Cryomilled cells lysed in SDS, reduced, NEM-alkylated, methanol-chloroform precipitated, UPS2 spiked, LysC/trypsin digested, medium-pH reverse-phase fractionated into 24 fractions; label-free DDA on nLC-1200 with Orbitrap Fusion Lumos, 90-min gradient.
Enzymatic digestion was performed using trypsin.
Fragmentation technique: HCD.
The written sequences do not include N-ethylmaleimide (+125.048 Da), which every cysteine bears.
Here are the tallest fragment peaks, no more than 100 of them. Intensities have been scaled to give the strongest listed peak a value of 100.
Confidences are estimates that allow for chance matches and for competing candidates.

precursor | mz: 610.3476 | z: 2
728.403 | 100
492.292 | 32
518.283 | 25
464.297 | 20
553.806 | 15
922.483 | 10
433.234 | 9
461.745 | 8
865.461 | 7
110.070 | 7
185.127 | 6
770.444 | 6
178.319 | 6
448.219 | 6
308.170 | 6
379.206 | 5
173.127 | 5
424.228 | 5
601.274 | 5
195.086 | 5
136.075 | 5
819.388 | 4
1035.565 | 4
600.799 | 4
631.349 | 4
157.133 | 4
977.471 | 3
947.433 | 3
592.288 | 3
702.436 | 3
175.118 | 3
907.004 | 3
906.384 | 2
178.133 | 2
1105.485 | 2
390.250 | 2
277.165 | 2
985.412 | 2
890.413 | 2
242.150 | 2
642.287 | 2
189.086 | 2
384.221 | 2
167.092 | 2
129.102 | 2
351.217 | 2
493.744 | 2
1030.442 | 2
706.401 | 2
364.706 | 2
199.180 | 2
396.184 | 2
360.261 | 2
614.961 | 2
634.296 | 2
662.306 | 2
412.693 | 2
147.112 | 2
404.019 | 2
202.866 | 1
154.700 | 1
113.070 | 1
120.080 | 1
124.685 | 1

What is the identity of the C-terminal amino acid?
Arginine (R).

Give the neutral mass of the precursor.
Taking the proton mass 1.00728 off the m/z and then multiplying by 2 gives 1218.681 Da.

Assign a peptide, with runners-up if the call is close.
IALGHPLGATGGR
P(correct): 99%

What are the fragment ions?
728.403,y(8)+
492.292,b(5)+
518.283,y(11)++
464.297,a(5)+
553.806,y(12)++
922.483,y(10)+
433.234,y(9)++
461.745,y(10)++
865.461,y(9)+
110.070,immonium H
185.127,b(2)+
308.170,internal LGH
379.206,internal ALGH
424.228,y(9)-H2O++
195.086,internal GH
1035.565,y(11)+
631.349,y(7)+
157.133,a(2)+
702.436,b(7)+
175.118,y(1)+
242.150,internal ALG
167.092,internal GH-CO
364.706,y(8)++

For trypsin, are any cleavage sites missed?
The peptide contains none.

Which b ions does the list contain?
b2, b5 and b7.

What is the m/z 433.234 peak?
That peak, m/z 433.234, is y(9)++: the last 9 residues (HPLGATGGR), charge 2+.